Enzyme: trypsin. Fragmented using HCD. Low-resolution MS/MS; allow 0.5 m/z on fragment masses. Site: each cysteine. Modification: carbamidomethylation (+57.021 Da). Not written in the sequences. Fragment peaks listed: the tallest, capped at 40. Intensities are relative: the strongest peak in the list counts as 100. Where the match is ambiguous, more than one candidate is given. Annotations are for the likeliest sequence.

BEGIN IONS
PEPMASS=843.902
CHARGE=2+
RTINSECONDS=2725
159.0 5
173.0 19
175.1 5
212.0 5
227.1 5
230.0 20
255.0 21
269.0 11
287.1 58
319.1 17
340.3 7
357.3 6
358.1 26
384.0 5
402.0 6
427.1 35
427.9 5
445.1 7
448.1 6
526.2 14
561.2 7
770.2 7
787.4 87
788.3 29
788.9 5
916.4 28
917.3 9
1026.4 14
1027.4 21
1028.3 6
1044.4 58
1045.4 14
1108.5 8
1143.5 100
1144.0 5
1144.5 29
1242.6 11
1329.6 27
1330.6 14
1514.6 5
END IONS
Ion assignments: [(175.1, "y1"), (319.1, "y3"), (448.1, "y4"), (561.2, "y5"), (787.4, "y7"), (916.4, "y8"), (1044.4, "y9"), (1143.5, "y10"), (1242.6, "y11"), (1329.6, "y12"), (1514.6, "y15"), (173.0, "b1"), (230.0, "b2"), (287.1, "b3"), (358.1, "b4"), (445.1, "b5"), (770.2, "y7-NH3"), (1026.4, "y9-H2O"), (1027.4, "y9-NH3"), (212.0, "b2-H2O"), (269.0, "b3-H2O"), (340.3, "b4-H2O"), (427.1, "b5-H2O"), (526.2, "b6-H2O"), (1108.5, "b11-H2O"), (427.9, "b5-H2O iso1"), (788.3, "y7 iso1"), (917.3, "y8 iso1"), (1028.3, "y9-NH3 iso1"), (1045.4, "y9 iso1"), (1330.6, "y12 iso1")]
Likeliest peptide: [+43.0058]-EGGASVVQEPELEGSR - very likely
Mods: carbamylation on the N-terminus
Chemical formula: C68H111N21O29
Calculated monoisotopic mass: 1685.7857 Da
Share of listed intensity explained: 89%
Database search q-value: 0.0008
Observed mass: 1685.789 Da
Residues whose order the peaks leave open: P10-E11, G14-S15